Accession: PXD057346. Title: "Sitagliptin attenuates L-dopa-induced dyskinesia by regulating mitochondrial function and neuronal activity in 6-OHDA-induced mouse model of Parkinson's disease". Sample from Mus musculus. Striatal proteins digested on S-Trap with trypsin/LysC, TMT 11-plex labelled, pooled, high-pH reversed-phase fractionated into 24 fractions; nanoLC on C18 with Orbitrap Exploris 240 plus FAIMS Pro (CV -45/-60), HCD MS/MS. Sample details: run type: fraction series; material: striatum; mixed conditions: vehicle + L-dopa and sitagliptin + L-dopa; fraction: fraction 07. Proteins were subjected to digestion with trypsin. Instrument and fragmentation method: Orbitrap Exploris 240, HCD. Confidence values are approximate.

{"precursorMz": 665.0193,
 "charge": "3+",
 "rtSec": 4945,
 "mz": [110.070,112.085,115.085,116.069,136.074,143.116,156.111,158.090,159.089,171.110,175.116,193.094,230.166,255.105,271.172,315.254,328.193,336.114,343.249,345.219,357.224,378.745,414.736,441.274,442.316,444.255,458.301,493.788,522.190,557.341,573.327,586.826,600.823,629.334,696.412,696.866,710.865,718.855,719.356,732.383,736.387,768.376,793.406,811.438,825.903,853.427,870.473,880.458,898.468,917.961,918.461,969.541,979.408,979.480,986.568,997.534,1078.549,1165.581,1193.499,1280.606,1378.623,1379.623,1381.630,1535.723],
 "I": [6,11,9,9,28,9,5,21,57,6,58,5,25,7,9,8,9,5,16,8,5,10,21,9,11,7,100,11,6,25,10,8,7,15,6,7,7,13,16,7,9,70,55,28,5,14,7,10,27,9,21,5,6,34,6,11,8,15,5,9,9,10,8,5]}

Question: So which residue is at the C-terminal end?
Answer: Arginine [R].

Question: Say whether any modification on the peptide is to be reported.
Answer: Yes. On the peptide: a TMT 6/10/11-plex tag on the N-terminus.

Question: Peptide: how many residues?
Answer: Its length is 15 residues.

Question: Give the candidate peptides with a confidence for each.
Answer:
1) (+229.16)-LVDRDSVWGYDLGLR (confidence 99%)

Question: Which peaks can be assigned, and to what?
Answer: 175.116 y1 +R | 345.219 y3 +GL | 458.301 y4 +L | 573.327 y5 +D | 736.387 y6 +Y | 793.406 y7 +G | 979.480 y8 +W | 1078.549 y9 +V | 1165.581 y10 +S | 1280.606 y11 +D | 718.855 y12^2 +R | 825.903 y14^2 +VD | 343.249 b1 +(+229.16)-L | 442.316 b2 +V | 557.341 b3 +D | 357.224 b4^2 +R | 414.736 b5^2 +D | 600.823 b8^2 +SVW | 629.334 b9^2 +G | 710.865 b10^2 +Y | 768.376 b11^2 +D | 853.427 b13^2 +LG | 158.090 y1-NH3 | 271.172 y2-NH3 | 328.193 y3-NH3 | 441.274 y4-NH3 | 719.356 y6-NH3 | 696.412 b4-NH3 | 811.438 b5-NH3 | 898.468 b6-NH3 | 997.534 b7-NH3 | 315.254 a1 | 143.116 internal-LG-CO | 171.110 internal-LG | 336.114 internal-GYD | 522.190 internal-WGYD | 112.085 imm R-NH3 | 136.074 imm Y | 159.089 imm W | 230.166 intact tag